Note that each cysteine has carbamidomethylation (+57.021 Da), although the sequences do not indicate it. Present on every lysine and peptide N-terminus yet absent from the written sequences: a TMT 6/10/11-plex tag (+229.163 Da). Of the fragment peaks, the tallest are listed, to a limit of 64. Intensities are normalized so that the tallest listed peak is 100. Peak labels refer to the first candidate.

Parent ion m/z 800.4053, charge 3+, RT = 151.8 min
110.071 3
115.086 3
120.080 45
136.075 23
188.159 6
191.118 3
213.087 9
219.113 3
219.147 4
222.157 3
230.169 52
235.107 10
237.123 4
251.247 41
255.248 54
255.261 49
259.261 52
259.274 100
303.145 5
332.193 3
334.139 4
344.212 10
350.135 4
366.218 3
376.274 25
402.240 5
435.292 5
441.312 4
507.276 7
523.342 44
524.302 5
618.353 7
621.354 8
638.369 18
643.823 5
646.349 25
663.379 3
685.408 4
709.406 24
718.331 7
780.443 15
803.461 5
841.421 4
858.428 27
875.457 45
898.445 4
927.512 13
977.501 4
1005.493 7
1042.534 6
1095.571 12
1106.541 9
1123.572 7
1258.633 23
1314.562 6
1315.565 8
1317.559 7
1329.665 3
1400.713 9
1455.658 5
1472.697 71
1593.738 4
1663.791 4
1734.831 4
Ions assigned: b_10 at 1472.697; intact tag at 230.169; b_5 at 875.457; imm(F) at 120.080; y_2 at 523.342; b_5-NH3 at 858.428; y_1 at 376.274; b_3-NH3 at 646.349; y_4 at 709.406; imm(Y) at 136.075; y_9-H2O at 1258.633; y_3 at 638.369; y_5 at 780.443; y_6 at 927.512; y_8-H2O at 1095.571; internal YA at 235.107; b_1 at 344.212; b_7-NH3 at 1106.541; internal PD at 213.087; b_2 at 507.276; b_6-NH3 at 1005.493; b_7 at 1123.572; y_7 at 1042.534; b_10-NH3 at 1455.658; b_8++ at 643.823; internal YAD at 350.135; internal ADF at 334.139; internal FA at 219.113; internal FA-CO at 191.118; b_3++ at 332.193; b_3 at 663.379
Peptide candidates:
- NYRPDFTYADFAADFK 99%
Share of listed intensity explained: 56%
Bond coverage: 13 of 15

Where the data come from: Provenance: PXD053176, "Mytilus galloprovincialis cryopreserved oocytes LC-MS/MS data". The material is from Mytilus galloprovincialis. Sample details: material: oocytes; multiplexed conditions: seawater control, DMSO 1.5 M, ethylene glycol 1.5 M, each cryoprotectant with flash freezing or monitored slow freezing; fraction: 5. Cleaved with trypsin. The spectra were recorded on LTQ Orbitrap Elite.